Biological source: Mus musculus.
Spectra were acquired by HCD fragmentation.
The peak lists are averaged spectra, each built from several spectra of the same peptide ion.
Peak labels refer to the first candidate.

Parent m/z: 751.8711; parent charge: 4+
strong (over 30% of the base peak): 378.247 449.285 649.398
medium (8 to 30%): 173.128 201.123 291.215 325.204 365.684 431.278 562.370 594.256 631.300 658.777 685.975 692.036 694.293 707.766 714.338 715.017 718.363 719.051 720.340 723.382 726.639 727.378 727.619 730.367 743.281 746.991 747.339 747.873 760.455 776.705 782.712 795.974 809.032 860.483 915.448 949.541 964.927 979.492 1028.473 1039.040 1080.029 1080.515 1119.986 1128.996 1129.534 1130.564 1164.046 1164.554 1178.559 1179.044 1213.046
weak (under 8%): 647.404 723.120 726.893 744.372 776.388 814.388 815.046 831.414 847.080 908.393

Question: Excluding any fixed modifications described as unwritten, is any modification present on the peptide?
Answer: Yes, the peptide has an iTRAQ 4-plex tag on the N-terminus, phosphorylation on S8, an iTRAQ 4-plex tag on K14 and an iTRAQ 4-plex tag on K25.

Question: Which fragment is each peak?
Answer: 449.29 y3 | 649.40 y5 | 378.25 y2 | 562.37 y4 | 760.46 y13^2 | 730.37 b5 | 658.78 b11-H3PO4^2 | 1129.53 b20-H3PO4^2 | 1213.05 b21-H2O^2 | 795.97 y14^2 | 707.77 b11^2 | 1080.03 b19-H3PO4^2 | 291.22 y1 | 631.30 b4 | 1129.00 b19^2 | 201.12 int. VT | 1028.47 b16^2 | 727.38 p-H3PO4^4 | 743.28 b12^2 | 860.48 y15^2 | 1080.52 b19-H3PO4^2 M+1 | 694.29 b12-H3PO4^2 | 915.45 b15-H3PO4^2 | 365.68 b5^2 | 1178.56 b20^2 | 949.54 y9 | 1179.04 b20^2 M+1 | 727.62 p-H3PO4^4 M+1 | 594.26 b10-H3PO4^2 | 325.20 y5^2 | 979.49 b16-H3PO4^2 | 173.13 int. VT-CO | 685.98 b16^3 | 1119.99 b19-H2O^2 | 431.28 y3-H2O | 815.05 b21^3 | 831.41 b6

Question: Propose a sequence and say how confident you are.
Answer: [+144.1021]-GHYEVTGS[+79.9663]DDEAGK[+144.1021]LQGSGVSLASK[+144.1021]
Confidence: 0.95
Other possibilities: nothing close

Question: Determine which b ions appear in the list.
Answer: b4, b5, b6, b11, b12, b16, b19, b20 and b21.

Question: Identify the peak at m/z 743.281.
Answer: The peak at m/z 743.281 is assigned to b12^2, which represents the first 12 residues (GHYEVTGSDDEA), charge 2+.

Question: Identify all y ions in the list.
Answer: y1, y2, y3, y4, y5, y9, y13, y14 and y15.